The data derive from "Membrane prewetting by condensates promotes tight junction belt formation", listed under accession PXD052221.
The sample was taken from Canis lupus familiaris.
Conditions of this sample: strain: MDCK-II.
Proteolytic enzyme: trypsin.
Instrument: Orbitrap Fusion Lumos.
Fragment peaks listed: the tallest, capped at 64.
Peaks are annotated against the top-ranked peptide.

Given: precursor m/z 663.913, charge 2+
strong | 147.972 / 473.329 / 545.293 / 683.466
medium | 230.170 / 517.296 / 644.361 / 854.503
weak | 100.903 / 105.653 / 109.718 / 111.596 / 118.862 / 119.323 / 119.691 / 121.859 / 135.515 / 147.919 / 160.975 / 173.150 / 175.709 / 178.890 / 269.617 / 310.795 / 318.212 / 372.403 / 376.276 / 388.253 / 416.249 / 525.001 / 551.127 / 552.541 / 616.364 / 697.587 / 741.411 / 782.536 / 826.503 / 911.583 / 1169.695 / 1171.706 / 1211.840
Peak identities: {"y1": 376.28, "y2": 473.33, "y4": 683.47, "y5": 782.54, "y6": 911.58, "b1": 416.25, "b2": 545.29, "b3": 644.36, "b4": 741.41, "b5": 854.50, "a1": 388.25, "a2": 517.30, "a3": 616.36, "a5": 826.50, "intact tag": 230.17}
Proposed peptides:
- [TMT6plex]-WEVPLPK[TMT6plex] | firm
Molecular formula: C59[13C]8H105N11[15N]2O14
Explained intensity: 72%
Backbone bonds with an ion: 6 of 6
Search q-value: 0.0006